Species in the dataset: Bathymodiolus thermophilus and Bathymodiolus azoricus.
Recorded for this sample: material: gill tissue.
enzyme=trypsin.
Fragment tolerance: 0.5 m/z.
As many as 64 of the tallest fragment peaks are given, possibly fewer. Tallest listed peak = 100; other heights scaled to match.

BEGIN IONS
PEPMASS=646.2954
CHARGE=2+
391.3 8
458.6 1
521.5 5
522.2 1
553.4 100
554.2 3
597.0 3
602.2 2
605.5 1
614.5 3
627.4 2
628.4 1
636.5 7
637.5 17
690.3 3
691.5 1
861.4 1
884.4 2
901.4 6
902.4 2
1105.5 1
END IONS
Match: VSPM(+15.99)GNPAMPM(+15.99)K, 0.99
Chemical formula: C53H90N14O17S3 | Monoisotopic mass: 1290.5771 Da | Precursor error: -0.6 ppm | Cleavages seen: 4 of 11 | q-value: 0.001 | Order taken from the database: P3-N6, P7-M9, P10-K12
Interpreted peaks: y3 at 391.3; y10++ at 553.4; y11++ at 597.0; b6 at 602.2; precursor-H2O++ at 637.5; y6 at 690.3; y6 13C at 691.5; b9-NH3 at 884.4; b9 at 901.4; b9 13C at 902.4